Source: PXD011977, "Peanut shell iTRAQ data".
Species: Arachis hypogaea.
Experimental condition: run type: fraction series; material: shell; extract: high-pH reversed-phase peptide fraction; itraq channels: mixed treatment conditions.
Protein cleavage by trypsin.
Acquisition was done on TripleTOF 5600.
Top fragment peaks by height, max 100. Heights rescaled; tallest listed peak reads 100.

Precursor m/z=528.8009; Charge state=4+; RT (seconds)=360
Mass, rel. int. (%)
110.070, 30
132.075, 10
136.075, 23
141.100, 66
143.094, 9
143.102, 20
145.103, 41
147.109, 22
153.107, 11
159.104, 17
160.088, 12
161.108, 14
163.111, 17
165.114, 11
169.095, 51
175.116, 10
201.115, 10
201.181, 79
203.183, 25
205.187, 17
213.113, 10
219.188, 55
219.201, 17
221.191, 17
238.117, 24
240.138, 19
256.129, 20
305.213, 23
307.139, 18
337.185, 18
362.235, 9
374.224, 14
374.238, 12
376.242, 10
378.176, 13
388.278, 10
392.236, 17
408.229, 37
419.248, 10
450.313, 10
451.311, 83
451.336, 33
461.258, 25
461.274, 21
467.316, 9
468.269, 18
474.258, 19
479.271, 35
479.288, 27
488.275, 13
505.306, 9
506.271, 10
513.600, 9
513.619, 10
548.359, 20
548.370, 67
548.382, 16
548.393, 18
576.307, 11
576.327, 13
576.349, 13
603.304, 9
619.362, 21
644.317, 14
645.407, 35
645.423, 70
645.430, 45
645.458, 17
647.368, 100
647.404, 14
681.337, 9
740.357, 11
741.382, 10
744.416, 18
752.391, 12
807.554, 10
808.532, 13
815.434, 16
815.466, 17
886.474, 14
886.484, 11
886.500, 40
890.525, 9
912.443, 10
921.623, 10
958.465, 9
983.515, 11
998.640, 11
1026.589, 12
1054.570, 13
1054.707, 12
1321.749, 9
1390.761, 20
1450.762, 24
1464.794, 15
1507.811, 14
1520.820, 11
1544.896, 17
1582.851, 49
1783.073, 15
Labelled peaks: internal SPA-H2O (238.117) | internal SPA (256.129) | intact tag (305.213) | internal PAPA (337.185) | y1+ (451.311) | b2-H2O+ (461.274) | b2+ (479.271) | y2+ (548.370) | b3+ (576.327) | y3+ (645.423) | b4+ (647.368) | b5+ (744.416) | b6+ (815.466) | b7+ (886.500) | y6+ (890.525) | a9+ (1026.589) | b9+ (1054.570)
Sequence: (+304.21)-SSPAPAAPAPASSAPPK(+304.21) 0.99
Molecular formula: C80[13C]14H154N24[15N]2O28 | Calculated monoisotopic mass: 2111.1836 Da | Matched intensity: 28%